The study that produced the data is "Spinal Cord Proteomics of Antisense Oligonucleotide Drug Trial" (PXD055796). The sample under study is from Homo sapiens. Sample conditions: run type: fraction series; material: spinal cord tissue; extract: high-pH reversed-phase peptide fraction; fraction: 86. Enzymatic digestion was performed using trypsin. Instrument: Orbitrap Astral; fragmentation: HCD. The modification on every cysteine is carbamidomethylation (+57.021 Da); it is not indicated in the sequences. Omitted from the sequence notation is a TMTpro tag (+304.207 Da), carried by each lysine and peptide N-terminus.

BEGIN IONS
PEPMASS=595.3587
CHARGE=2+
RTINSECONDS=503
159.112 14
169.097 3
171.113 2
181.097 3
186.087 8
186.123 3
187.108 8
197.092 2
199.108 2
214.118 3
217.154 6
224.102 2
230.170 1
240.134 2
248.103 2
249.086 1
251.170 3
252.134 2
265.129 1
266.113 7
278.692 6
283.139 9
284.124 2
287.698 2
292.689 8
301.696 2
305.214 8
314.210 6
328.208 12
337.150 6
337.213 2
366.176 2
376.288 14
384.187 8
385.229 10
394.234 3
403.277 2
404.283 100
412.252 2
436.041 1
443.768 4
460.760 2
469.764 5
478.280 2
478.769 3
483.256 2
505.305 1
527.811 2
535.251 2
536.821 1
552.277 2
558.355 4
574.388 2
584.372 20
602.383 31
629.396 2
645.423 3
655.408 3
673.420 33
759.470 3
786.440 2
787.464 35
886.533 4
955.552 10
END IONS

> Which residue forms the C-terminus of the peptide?
Valine, written V.

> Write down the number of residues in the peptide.
It contains 9 residues.

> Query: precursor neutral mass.
From (m/z − 1.00728) × 2 we get 1188.703 Da.

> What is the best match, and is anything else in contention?
VPTANVSVV
Estimated confidence: 99%
Alternatives: none in contention

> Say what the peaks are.
b1 at 404.283, b5 at 787.464, b4 at 673.420, b3 at 602.383, b3-18 at 584.372, a1 at 376.288, internal-VS-28 at 159.112, b7-18 at 955.552, internal-VS at 187.108, whole tag at 305.214, internal-AN at 186.087, internal-PTAN at 384.187, y2 at 217.154, b6 at 886.533, a5 at 759.470, b4-18 at 655.408, internal-VS-18 at 169.097, internal-NV at 214.118, a4 at 645.423, internal-NV-28 at 186.123, internal-PT-18 at 181.097, y8 at 786.440, internal-PTANV at 483.256, a3 at 574.388, internal-PT-28 at 171.113, internal-PT at 199.108

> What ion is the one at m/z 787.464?
The peak at m/z 787.464 belongs to b5, i.e. the first 5 residues (VPTAN), charge 1+.

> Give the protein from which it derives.
Glyceraldehyde-3-phosphate dehydrogenase (GAPDH, P04406), residues 235 to 243.

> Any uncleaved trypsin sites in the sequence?
Zero.